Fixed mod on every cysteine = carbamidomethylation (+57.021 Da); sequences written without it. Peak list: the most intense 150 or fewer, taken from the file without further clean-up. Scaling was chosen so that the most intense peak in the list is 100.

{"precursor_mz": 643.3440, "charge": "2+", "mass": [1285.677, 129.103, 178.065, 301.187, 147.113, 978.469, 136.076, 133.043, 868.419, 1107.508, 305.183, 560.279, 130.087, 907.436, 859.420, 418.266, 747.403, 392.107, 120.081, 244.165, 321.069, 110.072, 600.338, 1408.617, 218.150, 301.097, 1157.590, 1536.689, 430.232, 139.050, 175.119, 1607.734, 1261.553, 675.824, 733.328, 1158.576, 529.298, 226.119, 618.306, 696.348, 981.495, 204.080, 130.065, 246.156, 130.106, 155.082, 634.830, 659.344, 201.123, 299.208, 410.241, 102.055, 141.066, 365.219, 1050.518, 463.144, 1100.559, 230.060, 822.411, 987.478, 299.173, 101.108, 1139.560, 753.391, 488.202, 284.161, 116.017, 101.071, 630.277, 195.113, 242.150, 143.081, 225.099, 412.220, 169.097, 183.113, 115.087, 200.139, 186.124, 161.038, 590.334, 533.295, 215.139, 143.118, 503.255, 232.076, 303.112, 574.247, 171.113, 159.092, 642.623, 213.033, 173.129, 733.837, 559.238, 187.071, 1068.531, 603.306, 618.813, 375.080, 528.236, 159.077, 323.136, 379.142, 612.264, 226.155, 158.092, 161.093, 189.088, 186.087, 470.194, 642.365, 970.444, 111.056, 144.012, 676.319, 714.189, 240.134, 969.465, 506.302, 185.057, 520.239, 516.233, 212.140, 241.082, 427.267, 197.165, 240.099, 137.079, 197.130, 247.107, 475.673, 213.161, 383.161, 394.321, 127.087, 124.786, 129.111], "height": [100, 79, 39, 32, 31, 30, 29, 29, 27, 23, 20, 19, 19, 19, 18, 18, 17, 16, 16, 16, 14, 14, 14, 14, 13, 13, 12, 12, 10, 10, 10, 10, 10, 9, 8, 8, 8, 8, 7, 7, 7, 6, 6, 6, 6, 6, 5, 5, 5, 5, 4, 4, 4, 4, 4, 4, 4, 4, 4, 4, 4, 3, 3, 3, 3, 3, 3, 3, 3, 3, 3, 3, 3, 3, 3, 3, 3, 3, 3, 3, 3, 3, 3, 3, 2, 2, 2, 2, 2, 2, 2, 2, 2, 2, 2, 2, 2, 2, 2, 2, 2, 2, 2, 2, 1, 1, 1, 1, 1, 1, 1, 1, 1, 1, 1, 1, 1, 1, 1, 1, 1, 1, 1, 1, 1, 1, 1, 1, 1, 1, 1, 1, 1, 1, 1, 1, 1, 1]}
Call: KGLQYYDISAK (0.99)
Theoretical neutral mass: 1284.6714 Da; Mass error: +1.6 ppm; Explained intensity: 43%; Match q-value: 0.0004; Protein: GTP-binding nuclear protein (Tb03.27F10.90, Q57WZ3); Location: 144-154; Protein's organism: Trypanosoma brucei; Observed mass: 1284.673 Da; Order not fixed by the main ion series: none
Interpreted peaks:
ion	m/z
y_1 +K	147.113
y_2 +A	218.150
y_3 +S	305.183
y_4 +I	418.266
y_5 +D	533.295
y_6 +Y	696.348
y_7 +Y	859.420
y_8 +Q	987.478
y_9 +L	1100.559
y_10 +G	1157.590
b_2 +KG	186.124
b_3 +L	299.208
b_4 +Q	427.267
b_5 +Y	590.334
b_6 +Y	753.391
b_7 +D	868.419
b_8 +I	981.495
b_9 +S	1068.531
b_10 +A	1139.560
y_1-H2O	129.103
y_1-NH3	130.087
y_2-H2O	200.139
y_2-NH3	201.123
y_8-H2O	969.465
y_8-NH3	970.444
b_2-NH3	169.097
b_4-NH3	410.241
b_9-H2O	1050.518
a_1	101.108
precursor-NH3 2+	634.830
precursor	1285.677
int(GLQ)	299.173
Q immonium	101.071
Y immonium	136.076
Y immonium 13C	137.079

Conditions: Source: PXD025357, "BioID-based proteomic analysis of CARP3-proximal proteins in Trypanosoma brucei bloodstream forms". The sample was obtained from Trypanosoma brucei. Recorded for this sample: material: cells; time: bloodstream form. Digestion of the proteins employed trypsin. The data come from Q Exactive. Fragment m/z values are singly charged equivalents where a charge could be assigned, and as recorded otherwise.